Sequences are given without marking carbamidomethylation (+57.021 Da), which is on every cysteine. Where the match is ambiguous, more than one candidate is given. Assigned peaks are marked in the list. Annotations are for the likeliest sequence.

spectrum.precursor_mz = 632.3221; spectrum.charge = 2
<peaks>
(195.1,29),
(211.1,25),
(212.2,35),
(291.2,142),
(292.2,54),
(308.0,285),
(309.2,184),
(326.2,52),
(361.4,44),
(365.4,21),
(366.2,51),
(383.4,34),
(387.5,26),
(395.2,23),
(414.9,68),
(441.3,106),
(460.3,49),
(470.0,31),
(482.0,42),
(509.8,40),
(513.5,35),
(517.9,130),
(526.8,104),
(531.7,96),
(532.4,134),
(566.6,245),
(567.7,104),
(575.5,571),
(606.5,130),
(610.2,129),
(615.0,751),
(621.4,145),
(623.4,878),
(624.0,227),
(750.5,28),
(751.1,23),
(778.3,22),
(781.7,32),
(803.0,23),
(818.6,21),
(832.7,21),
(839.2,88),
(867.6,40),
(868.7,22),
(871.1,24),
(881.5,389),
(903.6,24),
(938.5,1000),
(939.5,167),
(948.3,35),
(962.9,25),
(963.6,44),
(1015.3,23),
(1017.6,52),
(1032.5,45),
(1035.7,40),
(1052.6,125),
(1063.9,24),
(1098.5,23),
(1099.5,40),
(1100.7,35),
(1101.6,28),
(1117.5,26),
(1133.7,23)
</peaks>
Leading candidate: unknown
Precursor neutral mass: 1262.630 Da

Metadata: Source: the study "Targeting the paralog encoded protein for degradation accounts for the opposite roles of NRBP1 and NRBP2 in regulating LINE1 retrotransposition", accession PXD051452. Organism: Homo sapiens. Recorded for this sample: strain: MCF-7; material: cells; extract: immunoprecipitate, in-gel trypsin digest. Protease for the digest: trypsin. Fragment m/z values are accurate only to about 0.5.